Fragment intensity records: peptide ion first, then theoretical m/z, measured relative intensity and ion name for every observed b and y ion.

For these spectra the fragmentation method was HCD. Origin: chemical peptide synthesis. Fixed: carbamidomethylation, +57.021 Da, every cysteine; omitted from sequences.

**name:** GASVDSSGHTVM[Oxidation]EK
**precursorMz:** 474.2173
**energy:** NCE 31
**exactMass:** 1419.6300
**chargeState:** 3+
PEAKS
129.066 23 [b2]
147.113 10 [y1]
216.098 11 [b3]
276.155 4 [y2]
380.687 4 [y6++]
409.197 7 [y7++]
423.191 7 [y3]
452.713 12 [y8++]
496.229 23 [y9++]
522.259 13 [y4]
553.743 100 [y10++]
603.277 25 [y11++]
623.307 12 [y5]
646.793 55 [y12++]
817.387 6 [y7]
904.419 7 [y8]
991.451 6 [y9]
1106.478 5 [y10]
END

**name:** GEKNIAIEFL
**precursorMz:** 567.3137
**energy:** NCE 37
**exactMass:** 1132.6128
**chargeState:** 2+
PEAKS
132.102 76 [y1]
187.071 5 [b2]
279.170 100 [y2]
307.169 3 [b6++]
315.166 14 [b3]
429.209 35 [b4]
542.293 38 [b5]
613.330 67 [b6]
726.414 24 [b7]
855.457 16 [b8]
END

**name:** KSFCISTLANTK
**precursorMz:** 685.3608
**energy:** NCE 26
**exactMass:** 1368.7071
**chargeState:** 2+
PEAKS
147.113 25 [y1]
216.134 19 [b2]
248.160 31 [y2]
362.203 29 [y3]
363.203 6 [b3]
433.241 27 [y4]
523.233 4 [b4]
546.325 5 [y5]
577.797 5 [y10++]
612.308 7 [b11++]
636.317 33 [b5]
647.372 17 [y6]
723.349 4 [b6]
734.404 81 [y7]
824.397 7 [b7]
847.488 40 [y8]
937.481 22 [b8]
1007.519 44 [y9]
1008.518 54 [b9]
1122.561 28 [b10]
1154.587 61 [y10]
1223.609 24 [b11]
1241.620 100 [y11]
END

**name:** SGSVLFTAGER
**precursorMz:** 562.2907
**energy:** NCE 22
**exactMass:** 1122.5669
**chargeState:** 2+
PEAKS
145.061 4 [b2]
175.119 3 [y1]
232.093 18 [b3]
304.162 3 [y2]
331.161 30 [b4]
340.672 1 [y6++]
361.183 17 [y3]
397.214 3 [y7++]
432.220 19 [y4]
444.245 37 [b5]
446.748 5 [y8++]
490.264 6 [y9++]
518.775 1 [y10++]
533.268 49 [y5]
591.314 10 [b6]
680.336 100 [y6]
692.361 3 [b7]
763.398 2 [b8]
793.420 67 [y7]
820.420 1 [b9]
892.489 7 [y8]
949.463 1 [b10]
979.521 2 [y9]
1036.542 1 [y10]
END

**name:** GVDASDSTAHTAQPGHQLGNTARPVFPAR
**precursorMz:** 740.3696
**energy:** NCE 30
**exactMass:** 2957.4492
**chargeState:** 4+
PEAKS
157.097 34 [b2]
175.119 16 [y1]
272.124 52 [b3]
343.161 9 [b4]
343.209 3 [y3]
430.193 3 [b5]
507.796 2 [y9++]
521.955 9 [y14+++]
545.220 2 [b6]
573.313 23 [y16+++]
593.328 14 [y11++]
639.678 2 [y18+++]
649.870 25 [y12++]
673.361 12 [y19+++]
686.398 10 [y6]
713.899 33 [y13++]
719.047 20 [y20+++]
742.726 11 [y21+++]
776.409 7 [y22+++]
782.429 10 [y14++]
804.337 1 [b9]
805.419 23 [y23+++]
810.940 10 [y15++]
830.869 2 [b17++]
843.762 19 [y24+++]
859.466 100 [y16++]
872.772 43 [y25+++]
896.451 19 [y26+++]
923.495 21 [y17++]
928.786 12 [b28+++]
934.794 47 [y27+++]
959.014 33 [y18++]
1009.538 35 [y19++]
1042.444 3 [b11]
1078.067 16 [y20++]
1113.586 5 [y21++]
1164.109 3 [y22++]
1241.539 5 [b13]
1395.614 2 [b15]
END

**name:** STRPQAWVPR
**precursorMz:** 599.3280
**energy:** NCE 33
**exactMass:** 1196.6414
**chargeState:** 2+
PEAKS
175.119 55 [y1]
189.087 16 [b2]
272.172 32 [y2]
345.188 52 [b3]
371.240 11 [y3]
427.238 20 [y7++]
505.288 10 [y8++]
557.319 8 [y4]
570.299 6 [b5]
628.357 16 [y5]
641.337 13 [b6]
827.416 17 [b7]
853.468 100 [y7]
926.484 49 [b8]
END

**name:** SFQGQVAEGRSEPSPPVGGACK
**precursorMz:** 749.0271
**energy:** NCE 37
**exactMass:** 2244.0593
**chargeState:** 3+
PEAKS
147.113 18 [y1]
235.108 29 [b2]
307.143 76 [y2]
344.676 7 [y7++]
363.166 11 [b3]
378.181 13 [y3]
393.202 34 [y8++]
420.188 12 [b4]
435.202 25 [y4]
492.223 89 [y5]
591.292 14 [y6]
647.315 5 [b6]
688.345 59 [y7]
699.843 11 [y14++]
764.365 10 [y15++]
785.397 100 [y8]
799.883 35 [y16++]
849.417 21 [y17++]
872.429 10 [y9]
913.447 20 [y18++]
941.957 16 [y19++]
969.482 22 [y10]
1098.525 26 [y11]
1185.557 7 [y12]
1276.592 10 [b12]
1527.722 7 [y15]
1598.759 8 [y16]
END

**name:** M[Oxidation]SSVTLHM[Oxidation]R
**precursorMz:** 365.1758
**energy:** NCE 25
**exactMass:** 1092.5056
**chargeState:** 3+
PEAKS
175.119 13 [y1]
230.110 27 [y3++]
235.075 9 [b2]
286.652 21 [y4++]
322.154 19 [y2]
337.176 100 [y5++]
386.710 50 [y6++]
430.226 50 [y7++]
459.213 62 [y3]
473.742 41 [y8++]
572.297 18 [y4]
673.345 37 [y5]
END

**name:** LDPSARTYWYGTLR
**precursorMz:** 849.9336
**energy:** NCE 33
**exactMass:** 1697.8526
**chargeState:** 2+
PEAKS
175.119 3 [y1]
229.118 1 [b2]
288.203 1 [y2]
446.272 1 [y4]
608.317 1 [y9++]
609.336 1 [y5]
640.341 1 [b6]
643.836 1 [y10++]
735.878 100 [y12++]
795.415 1 [y6]
958.478 1 [y7]
1059.526 2 [y8]
1090.532 1 [b9]
1310.616 1 [b11]
1411.664 1 [b12]
1524.748 1 [b13]
END

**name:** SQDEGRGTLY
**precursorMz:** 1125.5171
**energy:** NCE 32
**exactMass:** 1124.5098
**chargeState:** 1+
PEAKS
216.098 3 [b2]
331.125 4 [b3]
460.167 3 [b4]
666.357 34 [y6]
673.290 24 [b6]
730.311 3 [b7]
795.400 100 [y7]
831.359 6 [b8]
944.443 11 [b9]
END

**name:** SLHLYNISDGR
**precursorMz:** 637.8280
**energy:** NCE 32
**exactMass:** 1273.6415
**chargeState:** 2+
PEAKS
175.119 3 [y1]
201.123 3 [b2]
232.140 49 [y2]
338.182 78 [b3]
347.167 3 [y3]
434.199 9 [y4]
451.266 23 [b4]
537.770 85 [y9++]
547.283 8 [y5]
594.312 3 [y10++]
614.330 6 [b5]
661.326 29 [y6]
728.373 4 [b6]
824.390 100 [y7]
841.457 4 [b7]
928.489 1 [b8]
937.474 77 [y8]
1043.516 3 [b9]
1074.533 15 [y9]
END